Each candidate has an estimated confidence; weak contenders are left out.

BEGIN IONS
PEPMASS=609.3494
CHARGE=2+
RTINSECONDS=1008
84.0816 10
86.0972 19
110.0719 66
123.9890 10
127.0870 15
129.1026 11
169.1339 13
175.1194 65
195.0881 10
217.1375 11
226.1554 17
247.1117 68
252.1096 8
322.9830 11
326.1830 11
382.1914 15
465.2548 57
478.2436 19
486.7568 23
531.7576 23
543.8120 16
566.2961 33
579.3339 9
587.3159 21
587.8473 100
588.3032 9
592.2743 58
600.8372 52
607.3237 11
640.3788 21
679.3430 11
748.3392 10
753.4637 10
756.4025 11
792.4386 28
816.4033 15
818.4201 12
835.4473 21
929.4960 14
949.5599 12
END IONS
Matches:
#1 [+43.0058]-AHGRIPLSPAR - unlikely, 35%
Peaks accounted for: [(175.1194, "y(1)"), (640.3788, "y(6)"), (753.4637, "y(7)"), (252.1096, "b(2)"), (326.1830, "y(3)-17"), (949.5599, "y(9)-17"), (543.8120, "y(10)-17^2+"), (600.8372, "p-17^2+"), (86.0972, "Imm-L/I"), (110.0719, "Imm-H")]

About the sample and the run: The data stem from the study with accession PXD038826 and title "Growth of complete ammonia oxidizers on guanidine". Sample: Candidatus Nitrospira inopinata. The protease here was trypsin. Spectra were recorded on Q Exactive HF using HCD fragmentation.